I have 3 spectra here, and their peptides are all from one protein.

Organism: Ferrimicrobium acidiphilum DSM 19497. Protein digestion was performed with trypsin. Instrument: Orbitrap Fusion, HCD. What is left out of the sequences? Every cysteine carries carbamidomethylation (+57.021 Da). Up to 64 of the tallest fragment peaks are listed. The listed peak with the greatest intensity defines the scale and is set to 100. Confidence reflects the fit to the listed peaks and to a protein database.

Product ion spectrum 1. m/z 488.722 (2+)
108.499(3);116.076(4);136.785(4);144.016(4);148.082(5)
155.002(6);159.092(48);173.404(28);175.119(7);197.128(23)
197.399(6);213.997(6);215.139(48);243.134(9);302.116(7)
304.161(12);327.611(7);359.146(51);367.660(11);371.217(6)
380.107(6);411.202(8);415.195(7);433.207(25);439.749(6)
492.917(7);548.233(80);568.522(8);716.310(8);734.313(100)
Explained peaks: immonium W at 159.092, y1 at 175.119, a2 at 215.139, b2 at 243.134, internal WD at 302.116, y2 at 304.161, y5-17^2+ at 359.146, y5^2+ at 367.660, b3-18 at 411.202, y3-18 at 415.195, y3 at 433.207, y4 at 548.233, y5-18 at 716.310, y5 at 734.313
What it could be:
1. ELWDQ(+0.98)ER | 0.99

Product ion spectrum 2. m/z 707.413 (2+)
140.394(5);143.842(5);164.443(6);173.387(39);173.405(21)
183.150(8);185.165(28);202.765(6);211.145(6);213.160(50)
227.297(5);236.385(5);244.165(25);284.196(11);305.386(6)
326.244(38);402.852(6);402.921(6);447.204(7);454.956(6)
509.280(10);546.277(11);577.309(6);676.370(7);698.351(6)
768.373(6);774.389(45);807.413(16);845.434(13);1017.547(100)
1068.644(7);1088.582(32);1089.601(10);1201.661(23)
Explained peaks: internal PI-28 at 183.150, a2 at 185.165, internal PI at 211.145, b2 at 213.160, y2 at 244.165, b3 at 326.244, y9^2+ at 509.280, internal PIMGF at 546.277, y6 at 676.370, y7 at 807.413, y9 at 1017.547, y10 at 1088.582, y11 at 1201.661
What it could be:
1. VLLAPIMGFIDPK | 0.99

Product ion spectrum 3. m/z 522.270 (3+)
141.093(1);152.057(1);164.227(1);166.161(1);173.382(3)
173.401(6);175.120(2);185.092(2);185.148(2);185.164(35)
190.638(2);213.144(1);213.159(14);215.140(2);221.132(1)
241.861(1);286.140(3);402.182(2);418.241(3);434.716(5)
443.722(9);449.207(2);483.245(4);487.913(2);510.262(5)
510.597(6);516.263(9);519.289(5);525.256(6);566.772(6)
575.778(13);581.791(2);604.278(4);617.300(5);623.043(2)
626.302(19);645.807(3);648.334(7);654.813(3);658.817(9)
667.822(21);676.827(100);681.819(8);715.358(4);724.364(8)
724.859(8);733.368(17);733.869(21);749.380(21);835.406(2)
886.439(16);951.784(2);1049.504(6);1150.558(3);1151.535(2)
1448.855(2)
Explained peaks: y1 at 175.120, a2 at 185.164, b2 at 213.159, internal LT at 215.140, y4 at 418.241, y8-18^2+ at 434.716, y8^2+ at 443.722, p-18^3+ at 516.263, y5 at 519.289, y9^2+ at 525.256, y10-18^2+ at 566.772, y10^2+ at 575.778, y11-18^2+ at 617.300, y11^2+ at 626.302, y6 at 648.334, y12-18^2+ at 667.822, y12^2+ at 676.827, y13-18^2+ at 724.364, y13-17^2+ at 724.859, y13^2+ at 733.368, y13^2+ isotope at 733.869, y7 at 749.380, y8 at 886.439, y9 at 1049.504, y10 at 1150.558
What it could be:
1. VLTTTYHTETGSVR | 0.99

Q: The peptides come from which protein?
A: Trehalase (FEAC_05640, A0A0D8FX71).

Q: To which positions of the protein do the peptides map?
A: VLTTTYHTETGSVR (73-86), ELWDQER (426-432), VLLAPIMGFIDPK (464-476).

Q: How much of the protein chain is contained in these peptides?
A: covered=34; length=595 residues; coverage=6%